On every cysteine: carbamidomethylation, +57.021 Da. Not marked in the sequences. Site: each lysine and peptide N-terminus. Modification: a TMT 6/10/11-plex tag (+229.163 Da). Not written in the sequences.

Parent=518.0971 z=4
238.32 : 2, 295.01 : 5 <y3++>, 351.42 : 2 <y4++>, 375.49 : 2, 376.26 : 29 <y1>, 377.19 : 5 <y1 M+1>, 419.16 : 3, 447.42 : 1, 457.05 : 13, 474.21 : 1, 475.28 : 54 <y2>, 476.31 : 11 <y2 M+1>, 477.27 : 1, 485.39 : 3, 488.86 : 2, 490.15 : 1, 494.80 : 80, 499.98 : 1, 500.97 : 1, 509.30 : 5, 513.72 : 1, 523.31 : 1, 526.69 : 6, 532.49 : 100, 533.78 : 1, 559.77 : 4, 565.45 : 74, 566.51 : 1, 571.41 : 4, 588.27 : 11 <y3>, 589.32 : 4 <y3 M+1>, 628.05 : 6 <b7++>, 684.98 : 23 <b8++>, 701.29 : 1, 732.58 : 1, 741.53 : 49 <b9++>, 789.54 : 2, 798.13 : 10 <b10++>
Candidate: KVVVEQLNLLVK
Confidence: high, 98%
Molecular formula: C88[13C]12H176N19[15N]3O23
Calculated mass: 2068.3592 Da
Matched intensity: 40%
Cleavages seen: 5 of 11
Source protein: Mannose-6-phosphate isomerase (Mpi, Q924M7)
Position in protein: 207-218
Organism: Mus musculus
Observed mass: 2068.359 Da

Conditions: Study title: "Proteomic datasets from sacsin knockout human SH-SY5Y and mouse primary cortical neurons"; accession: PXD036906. The sample derives from Mus musculus. Proteins were cut into peptides with trypsin. Precursors were fragmented using CID. The fragment scans are low resolution (about ±0.5 m/z).